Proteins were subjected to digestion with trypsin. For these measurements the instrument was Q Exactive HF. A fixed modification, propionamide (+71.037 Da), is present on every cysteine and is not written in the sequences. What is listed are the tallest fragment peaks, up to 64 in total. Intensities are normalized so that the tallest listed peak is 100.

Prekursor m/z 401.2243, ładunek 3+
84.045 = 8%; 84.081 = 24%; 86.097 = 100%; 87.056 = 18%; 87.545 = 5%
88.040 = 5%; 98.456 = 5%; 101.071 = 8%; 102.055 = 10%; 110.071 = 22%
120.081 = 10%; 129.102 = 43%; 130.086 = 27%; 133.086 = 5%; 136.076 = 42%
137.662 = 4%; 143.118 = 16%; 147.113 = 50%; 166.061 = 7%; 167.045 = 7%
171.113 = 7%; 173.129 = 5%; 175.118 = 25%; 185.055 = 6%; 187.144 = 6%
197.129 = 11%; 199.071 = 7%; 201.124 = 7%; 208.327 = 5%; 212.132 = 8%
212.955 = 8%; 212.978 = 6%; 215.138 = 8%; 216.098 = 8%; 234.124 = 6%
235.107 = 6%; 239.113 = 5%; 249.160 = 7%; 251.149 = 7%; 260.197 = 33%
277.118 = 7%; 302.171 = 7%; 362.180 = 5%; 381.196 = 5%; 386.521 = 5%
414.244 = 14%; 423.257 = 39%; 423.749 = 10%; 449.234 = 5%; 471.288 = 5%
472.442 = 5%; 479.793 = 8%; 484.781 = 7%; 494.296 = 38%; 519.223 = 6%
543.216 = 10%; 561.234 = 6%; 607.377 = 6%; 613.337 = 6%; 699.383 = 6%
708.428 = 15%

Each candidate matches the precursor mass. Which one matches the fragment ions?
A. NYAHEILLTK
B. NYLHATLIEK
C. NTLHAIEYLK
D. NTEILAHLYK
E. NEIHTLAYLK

E fits best.

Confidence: high
Ion assignments:
84.045: immonium E-H2O
84.081: immonium K-NH3
86.097: immonium L/I
87.056: a1
102.055: immonium E
110.071: immonium H
129.102: y1-H2O
130.086: y1-NH3
136.076: immonium Y
147.113: y1
187.144: int(TL-CO)
197.129: int(TL-H2O)
212.132: y3^2
215.138: int(TL)
216.098: a2
235.107: int(AY)
239.113: int(HT)
251.149: int(IH)
260.197: y2
381.196: b7-H2O^2
414.244: y7-H2O^2
423.257: y3
479.793: y8^2
494.296: y4
607.377: y5
708.428: y6